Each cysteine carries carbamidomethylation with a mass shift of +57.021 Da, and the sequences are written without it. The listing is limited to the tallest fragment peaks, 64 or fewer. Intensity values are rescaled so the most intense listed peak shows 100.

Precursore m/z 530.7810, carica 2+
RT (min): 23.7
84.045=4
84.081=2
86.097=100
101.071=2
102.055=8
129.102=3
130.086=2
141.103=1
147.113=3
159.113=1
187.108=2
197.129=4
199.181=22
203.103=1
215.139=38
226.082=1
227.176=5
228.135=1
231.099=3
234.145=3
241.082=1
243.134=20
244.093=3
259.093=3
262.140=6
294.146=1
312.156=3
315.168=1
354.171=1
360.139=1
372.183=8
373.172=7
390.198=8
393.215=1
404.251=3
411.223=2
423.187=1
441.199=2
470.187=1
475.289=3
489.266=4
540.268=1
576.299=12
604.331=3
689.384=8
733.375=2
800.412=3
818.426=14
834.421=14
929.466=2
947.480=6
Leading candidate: LEELSVQDK (confidence 0.99)
Modifications: none
Elemental formula: C45H77N11O18
Theoretical neutral mass: 1059.5448 Da
Bonds covered: 7 of 8
Precursor neutral mass: 1059.547 Da
Order not fixed by the main ion series: L1-E2
Explained peaks:
- 147.113: y1
- 262.140: y2
- 390.198: y3
- 489.266: y4
- 576.299: y5
- 689.384: y6
- 818.426: y7
- 243.134: b2
- 129.102: y1-H2O
- 130.086: y1-NH3
- 373.172: y3-NH3
- 800.412: y7-H2O
- 929.466: y8-H2O
- 215.139: a2
- 159.113: int. SV-CO
- 187.108: int. SV
- 228.135: int. VQ
- 231.099: int. EE-CO
- 241.082: int. EE-H2O
- 244.093: int. QD
- 259.093: int. EE
- 315.168: int. SVQ
- 84.045: E-H2O immonium
- 84.081: K-NH3 immonium
- 86.097: L/I immonium
- 101.071: Q immonium
- 102.055: E immonium
Probably co-isolated: IITEEAGLSK [z=2] - b2 227.176, y2 234.145, y4 404.251, y5 475.289, y6 604.331, y7 733.375, y8 834.421

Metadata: The peptides come from proteins digested with trypsin. How were the ions fragmented? By HCD.